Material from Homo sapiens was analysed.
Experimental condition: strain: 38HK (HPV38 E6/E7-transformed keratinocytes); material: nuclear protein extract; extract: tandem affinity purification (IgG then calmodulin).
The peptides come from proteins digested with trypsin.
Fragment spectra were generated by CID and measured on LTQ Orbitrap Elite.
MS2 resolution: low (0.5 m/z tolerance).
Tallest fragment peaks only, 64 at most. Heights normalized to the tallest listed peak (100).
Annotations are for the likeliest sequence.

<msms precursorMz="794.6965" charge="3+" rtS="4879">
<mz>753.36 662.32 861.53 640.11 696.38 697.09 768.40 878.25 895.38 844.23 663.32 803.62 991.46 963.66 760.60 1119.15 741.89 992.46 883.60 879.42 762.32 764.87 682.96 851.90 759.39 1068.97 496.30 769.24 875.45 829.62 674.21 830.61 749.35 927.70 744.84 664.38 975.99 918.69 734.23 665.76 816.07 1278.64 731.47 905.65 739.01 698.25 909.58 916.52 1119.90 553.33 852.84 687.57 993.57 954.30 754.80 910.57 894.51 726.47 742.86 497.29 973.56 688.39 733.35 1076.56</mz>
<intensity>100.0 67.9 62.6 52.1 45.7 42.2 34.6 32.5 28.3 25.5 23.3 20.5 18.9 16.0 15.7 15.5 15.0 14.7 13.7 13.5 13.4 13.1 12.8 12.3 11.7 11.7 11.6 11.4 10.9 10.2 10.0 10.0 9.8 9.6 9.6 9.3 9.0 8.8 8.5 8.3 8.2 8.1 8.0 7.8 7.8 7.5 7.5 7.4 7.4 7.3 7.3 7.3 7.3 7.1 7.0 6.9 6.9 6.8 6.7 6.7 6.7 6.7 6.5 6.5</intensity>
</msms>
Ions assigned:
y6: 662.32
y8 +TD: 878.25
y9 +L: 991.46
y9++: 496.30
y12++ +NEI: 674.21
b10: 1278.64
b10++: 640.11
b11++ +I: 696.38
b13++ +LT: 803.62
b15++ +DP: 909.58
y7-H2O: 759.39
y9-H2O: 973.56
b14-H2O++: 851.90
y6 13C: 663.32
y8 13C: 879.42
y9 13C: 992.46
Peptide matches:
1) (cam)-RGLFDEEMNEILTDPSDDTK - 20%
2) RGLFDEEM(cam)NEILTDPSDDTK - 15%
Positional isomers that this scan does not fully resolve.